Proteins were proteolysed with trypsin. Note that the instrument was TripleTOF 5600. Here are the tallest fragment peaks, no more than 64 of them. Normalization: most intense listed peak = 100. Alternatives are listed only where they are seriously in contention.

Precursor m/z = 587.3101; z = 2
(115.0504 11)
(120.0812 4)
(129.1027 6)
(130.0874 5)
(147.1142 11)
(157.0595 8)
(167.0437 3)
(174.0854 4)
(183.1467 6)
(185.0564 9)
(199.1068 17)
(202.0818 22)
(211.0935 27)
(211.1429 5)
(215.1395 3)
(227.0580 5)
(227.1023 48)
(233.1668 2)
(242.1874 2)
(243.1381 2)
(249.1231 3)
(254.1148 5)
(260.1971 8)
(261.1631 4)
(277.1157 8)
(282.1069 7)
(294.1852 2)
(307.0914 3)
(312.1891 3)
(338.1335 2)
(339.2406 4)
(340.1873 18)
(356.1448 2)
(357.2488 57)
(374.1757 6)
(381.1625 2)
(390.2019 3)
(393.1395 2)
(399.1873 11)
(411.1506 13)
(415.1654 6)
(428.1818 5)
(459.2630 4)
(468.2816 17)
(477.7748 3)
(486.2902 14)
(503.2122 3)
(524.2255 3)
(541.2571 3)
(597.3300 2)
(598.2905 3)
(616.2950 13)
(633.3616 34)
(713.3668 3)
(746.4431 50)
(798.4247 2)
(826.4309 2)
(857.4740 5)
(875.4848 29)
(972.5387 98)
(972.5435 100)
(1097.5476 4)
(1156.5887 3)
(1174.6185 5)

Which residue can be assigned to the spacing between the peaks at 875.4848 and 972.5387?
gap=97.0539; residue=proline (P); residue mass=97.0528

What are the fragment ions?
147.1142,y1
260.1971,y2
357.2488,y3
486.2902,y4
633.3616,y5
746.4431,y6
875.4848,y7
972.5387,y8
202.0818,b2
428.1818,b4
541.2571,b5
129.1027,y1-H2O
130.0874,y1-NH3
242.1874,y2-H2O
339.2406,y3-H2O
468.2816,y4-H2O
857.4740,y7-H2O
185.0564,b2-NH3
282.1069,b3-NH3
411.1506,b4-NH3
174.0854,a2
199.1068,internal PE-CO
211.1429,internal PL
227.1023,internal PE
249.1231,internal FE-CO
277.1157,internal FE
340.1873,internal PEI
390.2019,internal EIF
616.2950,internal PEIFE
120.0812,immonium F

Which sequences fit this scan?
SNPEIFEPLK
Confidence: 99%

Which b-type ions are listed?
b2, b4 and b5.